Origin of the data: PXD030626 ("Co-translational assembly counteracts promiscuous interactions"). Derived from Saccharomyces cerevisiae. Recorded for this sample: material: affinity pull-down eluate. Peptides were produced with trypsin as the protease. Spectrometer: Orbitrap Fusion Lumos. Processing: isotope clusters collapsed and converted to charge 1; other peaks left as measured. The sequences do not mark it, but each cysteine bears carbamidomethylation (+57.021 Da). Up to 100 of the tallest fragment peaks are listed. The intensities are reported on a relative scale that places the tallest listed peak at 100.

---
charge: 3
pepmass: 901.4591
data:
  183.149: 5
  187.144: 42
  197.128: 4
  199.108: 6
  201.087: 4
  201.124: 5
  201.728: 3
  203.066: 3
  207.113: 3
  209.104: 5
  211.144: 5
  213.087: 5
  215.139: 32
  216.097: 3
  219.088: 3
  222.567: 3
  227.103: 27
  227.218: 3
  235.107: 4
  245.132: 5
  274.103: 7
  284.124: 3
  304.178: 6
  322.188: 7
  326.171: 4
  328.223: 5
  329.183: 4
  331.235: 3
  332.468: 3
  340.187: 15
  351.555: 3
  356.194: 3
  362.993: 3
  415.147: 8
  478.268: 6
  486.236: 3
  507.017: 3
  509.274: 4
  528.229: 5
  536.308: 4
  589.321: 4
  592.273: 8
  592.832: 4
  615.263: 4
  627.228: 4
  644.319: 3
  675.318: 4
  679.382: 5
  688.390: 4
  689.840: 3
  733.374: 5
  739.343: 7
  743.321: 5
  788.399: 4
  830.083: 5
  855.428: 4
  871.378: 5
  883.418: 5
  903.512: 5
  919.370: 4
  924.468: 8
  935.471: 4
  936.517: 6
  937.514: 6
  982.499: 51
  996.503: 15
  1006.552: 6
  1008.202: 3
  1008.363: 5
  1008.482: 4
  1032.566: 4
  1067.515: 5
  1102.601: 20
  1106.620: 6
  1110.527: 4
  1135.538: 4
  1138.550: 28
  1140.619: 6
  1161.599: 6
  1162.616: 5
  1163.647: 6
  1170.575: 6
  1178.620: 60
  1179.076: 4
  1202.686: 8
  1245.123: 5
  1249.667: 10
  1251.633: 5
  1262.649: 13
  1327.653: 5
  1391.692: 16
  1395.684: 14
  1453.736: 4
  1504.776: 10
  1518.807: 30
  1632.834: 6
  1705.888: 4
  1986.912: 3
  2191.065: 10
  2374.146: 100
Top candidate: TILPSDDLSQQLETEESKVEEALK
How sure: 0.99
PTMs: none; Calculated monoisotopic mass: 2701.3546 Da; Precursor mass error: +0.3 ppm; Cleavages seen: 14 of 23; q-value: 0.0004; Source protein: Probable GTPase-activating protein GYL1 (GYL1, Q04322); Protein positions: 97-120; Measured neutral mass: 2701.355 Da; Residues whose order the peaks leave open: T1-I2, P4-S5, D6-L8, S9-Q10, S17-K18, A22-K24
What each peak is: 187.14 a(2); 197.13 b(2)-H2O; 215.14 b(2); 328.22 b(3); 329.18 internal-LSQ; 331.24 y(3); 415.15 internal-PSDD; 528.23 internal-PSDDL; 589.32 y(5); 615.26 internal-PSDDLS; 688.39 y(6); 830.08 y(22) 3+; 903.51 y(8); 924.47 y(16) 2+; 1032.57 y(9); 1161.60 y(10); 1179.08 y(21)-H2O 2+; 1262.65 y(11); 1391.69 y(12); 1504.78 y(13); 1632.83 y(14); 2191.07 y(19)